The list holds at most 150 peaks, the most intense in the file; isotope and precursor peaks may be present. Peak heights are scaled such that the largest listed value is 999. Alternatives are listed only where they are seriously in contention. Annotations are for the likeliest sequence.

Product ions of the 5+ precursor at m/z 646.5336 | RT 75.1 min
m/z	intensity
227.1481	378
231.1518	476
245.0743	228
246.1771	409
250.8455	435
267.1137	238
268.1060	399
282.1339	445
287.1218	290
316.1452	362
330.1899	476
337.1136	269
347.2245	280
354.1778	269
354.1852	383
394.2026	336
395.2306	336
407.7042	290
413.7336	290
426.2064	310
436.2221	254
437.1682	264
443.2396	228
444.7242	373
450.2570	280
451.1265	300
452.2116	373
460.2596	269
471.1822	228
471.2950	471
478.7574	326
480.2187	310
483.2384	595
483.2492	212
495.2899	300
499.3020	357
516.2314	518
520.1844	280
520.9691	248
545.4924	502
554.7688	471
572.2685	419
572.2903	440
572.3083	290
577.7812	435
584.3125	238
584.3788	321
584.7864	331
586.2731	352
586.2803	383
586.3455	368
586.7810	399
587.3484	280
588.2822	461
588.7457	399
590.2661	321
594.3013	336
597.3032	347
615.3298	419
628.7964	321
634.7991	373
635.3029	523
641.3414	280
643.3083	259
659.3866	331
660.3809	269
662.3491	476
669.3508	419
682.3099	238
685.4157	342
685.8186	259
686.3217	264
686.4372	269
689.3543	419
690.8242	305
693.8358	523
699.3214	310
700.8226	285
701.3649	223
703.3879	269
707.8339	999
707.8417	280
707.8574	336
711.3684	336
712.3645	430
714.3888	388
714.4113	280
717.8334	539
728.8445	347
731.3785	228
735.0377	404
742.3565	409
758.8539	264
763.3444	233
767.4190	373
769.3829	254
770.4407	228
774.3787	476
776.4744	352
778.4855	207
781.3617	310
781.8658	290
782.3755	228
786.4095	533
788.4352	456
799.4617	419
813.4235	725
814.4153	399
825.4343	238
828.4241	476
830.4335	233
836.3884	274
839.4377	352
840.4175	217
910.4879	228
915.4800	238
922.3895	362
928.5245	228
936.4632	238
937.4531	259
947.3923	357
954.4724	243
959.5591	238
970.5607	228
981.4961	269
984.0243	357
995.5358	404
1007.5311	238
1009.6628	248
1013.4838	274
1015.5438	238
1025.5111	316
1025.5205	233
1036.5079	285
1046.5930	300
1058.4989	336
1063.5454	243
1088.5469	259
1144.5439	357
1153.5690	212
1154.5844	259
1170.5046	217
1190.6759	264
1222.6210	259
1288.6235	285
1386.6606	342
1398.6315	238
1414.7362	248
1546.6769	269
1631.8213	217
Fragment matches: 246.1771 [y2], 347.2245 [y3], 641.3414 [y5], 712.3645 [y6], 769.3829 [y7], 995.5358 [y26+++], 245.0743 [b2], 586.2803 [b10++], 643.3083 [b11++], 707.8339 [b12++], 781.3617 [b13++], 460.2596 [y4-H2O], 483.2384 [y9-H2O++], 669.3508 [y12-NH3++], 825.4343 [y15-H2O++], 839.4377 [b7-H2O], 840.4175 [b7-NH3], 954.4724 [b8-NH3], 1025.5111 [b9-NH3], 1153.5690 [b10-H2O], 577.7812 [b10-NH3++], 634.7991 [b11-NH3++], 699.3214 [b12-NH3++], 586.7810 [b10++ isotope], 635.3029 [b11-NH3++ isotope], 781.8658 [b13++ isotope]
Leading candidate: DEINKRTNAENEFVTIKKDVDGAYMTKV
Estimated probability: 0.90
Mods: none
Molecular formula: C139H226N38O48S
Mass error: +5.7 ppm
Explained intensity: 19%
Backbone bonds with an ion: 10 of 27
Measured neutral mass: 3227.632 Da
Residues whose order the peaks leave open: D1-E2, I3-E10, V14-D21, Y24-M25, K27-V28

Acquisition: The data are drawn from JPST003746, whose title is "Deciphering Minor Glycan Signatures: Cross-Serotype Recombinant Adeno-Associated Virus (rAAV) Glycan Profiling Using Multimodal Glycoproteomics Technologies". Experimental condition: organism: adeno-associated virus (recombinant vector); material: purified recombinant AAV vector preparation. Protein digestion was performed with Asp-N. The measurements were made on timsTOF fleX MALDI-2.